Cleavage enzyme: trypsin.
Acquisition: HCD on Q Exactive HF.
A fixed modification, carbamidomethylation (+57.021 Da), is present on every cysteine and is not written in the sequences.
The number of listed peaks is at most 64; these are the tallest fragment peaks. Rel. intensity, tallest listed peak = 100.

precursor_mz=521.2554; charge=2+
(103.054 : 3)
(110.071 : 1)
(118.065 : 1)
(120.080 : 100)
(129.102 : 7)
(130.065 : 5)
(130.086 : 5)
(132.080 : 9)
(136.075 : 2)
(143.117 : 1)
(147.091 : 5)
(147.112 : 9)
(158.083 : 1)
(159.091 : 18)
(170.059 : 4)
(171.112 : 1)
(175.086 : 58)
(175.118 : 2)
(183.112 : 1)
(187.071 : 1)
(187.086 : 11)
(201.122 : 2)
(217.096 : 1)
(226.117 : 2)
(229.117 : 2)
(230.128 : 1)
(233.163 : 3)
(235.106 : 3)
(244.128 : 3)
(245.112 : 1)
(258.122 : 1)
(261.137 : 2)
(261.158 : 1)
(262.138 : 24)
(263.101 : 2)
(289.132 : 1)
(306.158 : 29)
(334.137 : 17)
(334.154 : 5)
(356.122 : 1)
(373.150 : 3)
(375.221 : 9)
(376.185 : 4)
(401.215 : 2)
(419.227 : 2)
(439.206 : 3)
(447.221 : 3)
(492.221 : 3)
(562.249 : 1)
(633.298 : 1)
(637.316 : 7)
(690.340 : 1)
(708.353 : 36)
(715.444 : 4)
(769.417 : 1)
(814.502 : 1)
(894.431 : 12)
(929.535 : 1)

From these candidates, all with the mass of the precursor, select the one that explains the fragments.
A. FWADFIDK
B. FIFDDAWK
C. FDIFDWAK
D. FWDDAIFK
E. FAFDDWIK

Candidate A. In terms of matched b and y ions, the counts are 7 for A, 3 for B, 4 for C, 4 for D and 2 for E.

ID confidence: 0.99
Peak assignments:
imm. F	120.080
y1-H2O+	129.102
y1-NH3+	130.086
y1+	147.112
imm. W	159.091
int(AD)	187.071
int(ID-CO)	201.122
int(ID)	229.117
int(WA-CO)	230.128
int(FI-CO)	233.163
int(DF-CO)	235.106
y2-H2O+	244.128
y2-NH3+	245.112
int(WA)	258.122
int(FI)	261.158
y2+	262.138
int(DF)	263.101
a2+	306.158
int(ADF)	334.137
b2+	334.154
int(WAD)	373.150
y3+	375.221
int(DFI)	376.185
y7-NH3++	439.206
int(ADFI)	447.221
y5+	637.316
y6-H2O+	690.340
y6+	708.353
y7+	894.431